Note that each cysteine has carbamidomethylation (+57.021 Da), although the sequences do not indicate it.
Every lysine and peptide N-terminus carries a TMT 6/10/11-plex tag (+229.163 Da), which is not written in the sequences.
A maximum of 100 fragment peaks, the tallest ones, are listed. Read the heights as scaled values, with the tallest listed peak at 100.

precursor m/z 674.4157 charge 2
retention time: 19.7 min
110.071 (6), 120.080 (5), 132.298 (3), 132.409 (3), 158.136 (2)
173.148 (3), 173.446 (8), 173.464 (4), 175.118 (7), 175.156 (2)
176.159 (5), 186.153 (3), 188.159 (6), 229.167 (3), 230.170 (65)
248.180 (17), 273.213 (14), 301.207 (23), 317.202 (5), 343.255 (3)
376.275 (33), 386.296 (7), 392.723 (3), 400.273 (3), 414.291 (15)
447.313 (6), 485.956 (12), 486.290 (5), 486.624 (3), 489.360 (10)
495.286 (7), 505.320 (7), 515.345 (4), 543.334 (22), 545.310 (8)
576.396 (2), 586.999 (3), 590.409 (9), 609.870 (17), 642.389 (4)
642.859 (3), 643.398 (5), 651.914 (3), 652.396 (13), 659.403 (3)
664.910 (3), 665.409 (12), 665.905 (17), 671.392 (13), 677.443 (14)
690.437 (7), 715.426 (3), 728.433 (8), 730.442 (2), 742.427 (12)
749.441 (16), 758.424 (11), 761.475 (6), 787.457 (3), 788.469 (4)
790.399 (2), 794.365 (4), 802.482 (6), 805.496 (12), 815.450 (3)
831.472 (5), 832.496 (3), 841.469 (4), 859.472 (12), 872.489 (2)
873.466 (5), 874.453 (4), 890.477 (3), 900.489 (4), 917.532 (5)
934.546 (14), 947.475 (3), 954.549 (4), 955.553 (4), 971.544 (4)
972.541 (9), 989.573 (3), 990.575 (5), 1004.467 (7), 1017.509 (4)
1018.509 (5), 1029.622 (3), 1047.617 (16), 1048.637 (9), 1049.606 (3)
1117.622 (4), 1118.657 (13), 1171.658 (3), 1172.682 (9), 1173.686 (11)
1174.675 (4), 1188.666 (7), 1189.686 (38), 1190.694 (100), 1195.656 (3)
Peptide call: ALQ(+0.98)QSTLK
Conf.: 99%
PTMs: deamidation on Q3
Error: -0.5 ppm
Intensity explained: 39%
Cleavages seen: 7 of 7
Measured neutral mass: 1346.817 Da
Residues the ladder does not order: none
Annotation: tag ion 230.170, a1 273.213, b1 301.207, y1 376.275, a2 386.296, b2 414.291, y2 489.360, b3 543.334, y3 590.409, a4 643.398, p-H2O++ 665.409, p-NH3++ 665.905, b4 671.392, y4 677.443, b5 758.424, y5-NH3 788.469, y5 805.496, a6 831.472, b6-H2O 841.469, b6 859.472, y6 934.546, b7-H2O 954.549, b7-H2O isotope 955.553, y7-H2O 1029.622, y7 1047.617

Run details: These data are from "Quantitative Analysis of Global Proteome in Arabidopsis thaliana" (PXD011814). Organism(s): Arabidopsis thaliana. Experimental condition: material: seedling. Digestion enzyme: trypsin. The mass spectrometer used was Q Exactive, with HCD as the fragmentation method.